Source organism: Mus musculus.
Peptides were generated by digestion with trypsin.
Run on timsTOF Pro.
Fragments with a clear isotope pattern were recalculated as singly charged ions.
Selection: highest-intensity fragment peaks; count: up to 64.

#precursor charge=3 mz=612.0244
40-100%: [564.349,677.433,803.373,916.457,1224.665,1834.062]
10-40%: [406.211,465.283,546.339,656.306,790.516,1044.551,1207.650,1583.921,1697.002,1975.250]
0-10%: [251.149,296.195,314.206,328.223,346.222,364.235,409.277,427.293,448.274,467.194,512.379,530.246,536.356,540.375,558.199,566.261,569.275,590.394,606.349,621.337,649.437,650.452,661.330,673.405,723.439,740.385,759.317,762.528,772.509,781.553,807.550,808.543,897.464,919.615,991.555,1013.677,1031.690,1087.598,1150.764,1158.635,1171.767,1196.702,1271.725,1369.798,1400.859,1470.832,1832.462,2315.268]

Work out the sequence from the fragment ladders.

The precursor is at m/z 612.0244, its charge is 3+, and its neutral mass is 1833.051 Da.

y series, C-terminal residue first, counted from water plus a proton (19.018):
y ion 406.211: +387.193 = residues not identified by this step
y ion 569.275: +163.064 = Y
y ion 656.306: +87.031 = S
y ion 803.373: +147.067 = F
y ion 916.457: +113.084 = L/I
y ion 1044.551: +128.094 = K
y ion 1369.798: +325.247 = residues not identified by this step
y ion 1470.832: +101.034 = T
y ion 1583.921: +113.089 = L/I
y ion 1697.002: +113.081 = L/I
End of the y ladder to MH+: 137.06 = H

Beginning at a proton (1.007), read the b ions from the N-terminus:
b2 251.149: +250.142 = perhaps H + L/I (order unknown)
b3 364.235: +113.086 = L/I
b4 465.283: +101.048 = T
b5 564.349: +99.066 = V
b6 677.433: +113.084 = L/I
b7 790.516: +113.083 = L/I
b9 1031.690: +241.174 = perhaps K + L/I (order unknown)

The steps fix HLLTVLLKLFSY[387.193], where a mass stands for residues that they leave open. Mass does not tell L from I, so L stands for either.

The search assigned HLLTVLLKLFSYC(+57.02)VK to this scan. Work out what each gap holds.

387.193 = C(+57.02)VK (calculated 387.194)
The whole peptide comes to 1833.059 Da, against 1833.051 measured.

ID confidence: high, 99%
Interpreted peaks: 251.149 = b2; 296.195 = internal LTV-18; 314.206 = internal LTV; 328.223 = internal LLT; 346.222 = b3-18; 364.235 = b3; 406.211 = y3; 427.293 = internal LLTV; 465.283 = b4; 536.356 = a5; 546.339 = b5-18; 558.199 = internal FSYC(+57.02); 564.349 = b5; 569.275 = y4; 606.349 = precursor-17(3+); 649.437 = a6; 656.306 = y5; 677.433 = b6; 772.509 = b7-18; 790.516 = b7; 803.373 = y6; 916.457 = y7; 1013.677 = b9-18; 1031.690 = b9; 1044.551 = y8; 1369.798 = y11; 1470.832 = y12; 1583.921 = y13; 1697.002 = y14; 1834.062 = precursor